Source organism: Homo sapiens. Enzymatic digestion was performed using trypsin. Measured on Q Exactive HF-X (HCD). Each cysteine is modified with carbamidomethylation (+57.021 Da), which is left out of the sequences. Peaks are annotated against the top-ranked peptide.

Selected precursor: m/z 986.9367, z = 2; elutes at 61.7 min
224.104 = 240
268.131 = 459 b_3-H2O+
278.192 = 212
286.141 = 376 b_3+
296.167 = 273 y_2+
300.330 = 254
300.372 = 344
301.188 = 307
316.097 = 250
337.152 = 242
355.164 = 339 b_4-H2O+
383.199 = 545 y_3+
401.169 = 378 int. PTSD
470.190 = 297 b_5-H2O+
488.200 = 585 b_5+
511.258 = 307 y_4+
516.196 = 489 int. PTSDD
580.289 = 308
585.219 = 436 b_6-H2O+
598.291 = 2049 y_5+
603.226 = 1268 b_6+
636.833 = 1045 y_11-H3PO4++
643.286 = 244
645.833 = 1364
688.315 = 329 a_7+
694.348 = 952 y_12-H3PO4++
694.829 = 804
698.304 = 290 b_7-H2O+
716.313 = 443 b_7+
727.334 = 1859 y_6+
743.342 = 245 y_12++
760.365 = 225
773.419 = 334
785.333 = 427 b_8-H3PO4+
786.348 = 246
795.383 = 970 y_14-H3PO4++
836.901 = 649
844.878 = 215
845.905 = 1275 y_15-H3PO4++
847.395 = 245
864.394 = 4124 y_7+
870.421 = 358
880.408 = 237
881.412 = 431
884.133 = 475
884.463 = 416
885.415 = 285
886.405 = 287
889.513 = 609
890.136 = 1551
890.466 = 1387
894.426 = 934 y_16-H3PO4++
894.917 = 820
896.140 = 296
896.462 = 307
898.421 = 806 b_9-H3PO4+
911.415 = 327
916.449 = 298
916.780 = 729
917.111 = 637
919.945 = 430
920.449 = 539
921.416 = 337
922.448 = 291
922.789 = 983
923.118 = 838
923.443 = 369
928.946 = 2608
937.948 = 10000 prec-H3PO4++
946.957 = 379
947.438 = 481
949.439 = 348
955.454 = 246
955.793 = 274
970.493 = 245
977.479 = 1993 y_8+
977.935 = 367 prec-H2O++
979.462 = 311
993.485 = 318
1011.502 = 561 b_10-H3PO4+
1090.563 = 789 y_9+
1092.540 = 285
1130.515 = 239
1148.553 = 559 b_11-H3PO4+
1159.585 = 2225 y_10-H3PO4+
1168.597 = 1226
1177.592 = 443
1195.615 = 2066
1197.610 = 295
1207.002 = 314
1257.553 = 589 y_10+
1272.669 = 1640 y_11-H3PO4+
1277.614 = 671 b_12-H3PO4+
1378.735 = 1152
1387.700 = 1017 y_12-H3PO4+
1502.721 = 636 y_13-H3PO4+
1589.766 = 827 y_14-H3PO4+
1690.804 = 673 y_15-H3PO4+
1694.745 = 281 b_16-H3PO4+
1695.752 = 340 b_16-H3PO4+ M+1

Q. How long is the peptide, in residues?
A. Length: 17 residues.

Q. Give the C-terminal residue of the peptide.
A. R, arginine.

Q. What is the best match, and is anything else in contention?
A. SPTSDDIS[Phospho]LLHESQSDR[Label:13C(6)]
Confidence: almost certain
Alternative assignments: none

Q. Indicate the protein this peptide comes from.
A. RING finger protein 11 (RNF11, Q9Y3C5), residues 7 to 23.